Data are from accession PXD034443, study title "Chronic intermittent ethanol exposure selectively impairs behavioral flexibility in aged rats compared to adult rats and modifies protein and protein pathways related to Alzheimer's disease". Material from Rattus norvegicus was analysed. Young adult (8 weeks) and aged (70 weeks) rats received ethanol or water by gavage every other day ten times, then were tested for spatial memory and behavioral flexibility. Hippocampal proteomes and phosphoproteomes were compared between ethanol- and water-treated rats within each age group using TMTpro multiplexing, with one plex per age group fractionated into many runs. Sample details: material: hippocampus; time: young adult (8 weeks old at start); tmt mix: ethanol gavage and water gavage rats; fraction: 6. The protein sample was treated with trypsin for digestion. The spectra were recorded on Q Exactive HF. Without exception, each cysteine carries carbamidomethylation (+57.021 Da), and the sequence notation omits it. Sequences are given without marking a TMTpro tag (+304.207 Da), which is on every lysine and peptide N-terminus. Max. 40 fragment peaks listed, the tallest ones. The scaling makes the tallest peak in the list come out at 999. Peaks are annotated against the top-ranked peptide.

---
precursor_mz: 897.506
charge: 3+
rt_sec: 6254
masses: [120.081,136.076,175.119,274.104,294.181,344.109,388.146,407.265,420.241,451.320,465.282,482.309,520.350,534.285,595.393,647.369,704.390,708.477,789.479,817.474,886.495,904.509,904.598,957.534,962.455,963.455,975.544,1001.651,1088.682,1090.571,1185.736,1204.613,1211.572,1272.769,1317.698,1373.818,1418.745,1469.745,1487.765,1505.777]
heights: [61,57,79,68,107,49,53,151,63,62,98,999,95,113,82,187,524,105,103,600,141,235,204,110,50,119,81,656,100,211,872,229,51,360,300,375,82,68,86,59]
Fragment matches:
y1 175.119
y4 482.309
y5 595.393
y6 708.477
y8 904.598
y9 1001.651
y10 1088.682
y11 1185.736
y12 1272.769
y13 1373.818
b1 420.241
b2 534.285
b3 647.369
b4 704.390
b5 817.474
b6 904.509
b7 975.544
b8 1090.571
b9 1204.613
b10 1317.698
b11 1418.745
b12 1505.777
y4-NH3 465.282
b6-H2O 886.495
b7-H2O 957.534
b12-H2O 1487.765
a5 789.479
int SAD 274.104
int PPV 294.181
int SADN 388.146
int PPVL 407.265
int PPVLI 520.350
Matches: {"DNLGISADNLTSPSPPVLIPPLR": "99%"}
Mods: only the fixed ones; Formula: C114[13C]7H201N29[15N]2O37; Calculated monoisotopic mass: 2689.4975 Da; Intensity explained: 94%; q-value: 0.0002; From protein: Ral GTPase-activating protein subunit alpha-1 (Ralgapa1, O55007); Residues: 1102-1124; Protein's organism: Rattus norvegicus; Neutral mass: 2689.496 Da